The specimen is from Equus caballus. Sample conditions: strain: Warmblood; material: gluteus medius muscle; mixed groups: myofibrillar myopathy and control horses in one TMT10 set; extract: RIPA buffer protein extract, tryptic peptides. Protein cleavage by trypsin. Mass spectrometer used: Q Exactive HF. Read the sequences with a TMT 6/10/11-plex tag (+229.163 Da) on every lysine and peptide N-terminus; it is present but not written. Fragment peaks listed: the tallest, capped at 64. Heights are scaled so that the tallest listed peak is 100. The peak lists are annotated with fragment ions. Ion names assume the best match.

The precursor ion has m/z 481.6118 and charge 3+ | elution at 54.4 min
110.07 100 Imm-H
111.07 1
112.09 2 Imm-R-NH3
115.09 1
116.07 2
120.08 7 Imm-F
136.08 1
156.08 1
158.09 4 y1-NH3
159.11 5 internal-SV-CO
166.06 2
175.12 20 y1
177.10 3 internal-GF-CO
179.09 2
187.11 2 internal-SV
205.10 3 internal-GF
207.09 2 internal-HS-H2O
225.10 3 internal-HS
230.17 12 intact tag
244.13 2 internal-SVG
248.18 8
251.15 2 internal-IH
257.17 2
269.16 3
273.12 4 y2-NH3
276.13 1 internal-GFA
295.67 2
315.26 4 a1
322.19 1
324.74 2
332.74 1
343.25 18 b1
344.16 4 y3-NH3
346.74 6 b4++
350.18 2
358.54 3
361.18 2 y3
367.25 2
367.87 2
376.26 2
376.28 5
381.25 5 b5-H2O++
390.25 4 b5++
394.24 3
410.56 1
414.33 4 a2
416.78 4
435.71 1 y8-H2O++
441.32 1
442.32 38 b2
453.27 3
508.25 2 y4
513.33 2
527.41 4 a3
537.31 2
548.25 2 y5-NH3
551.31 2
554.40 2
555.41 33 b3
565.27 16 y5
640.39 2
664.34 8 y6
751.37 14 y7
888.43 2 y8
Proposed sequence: LVIHSVGFADR
Match probability: 99%
Modifications: only the fixed ones; Formula: C63[13C]4H108N17[15N]O17; Calculated monoisotopic mass: 1441.8244 Da; Error: -7.5 ppm; Matched intensity: 83%; Cleavages seen: 9 of 10; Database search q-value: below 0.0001; Protein: Obscurin (OBSCN, A0A9L0SKN7); Taxon: Equus caballus; Observed mass: 1441.814 Da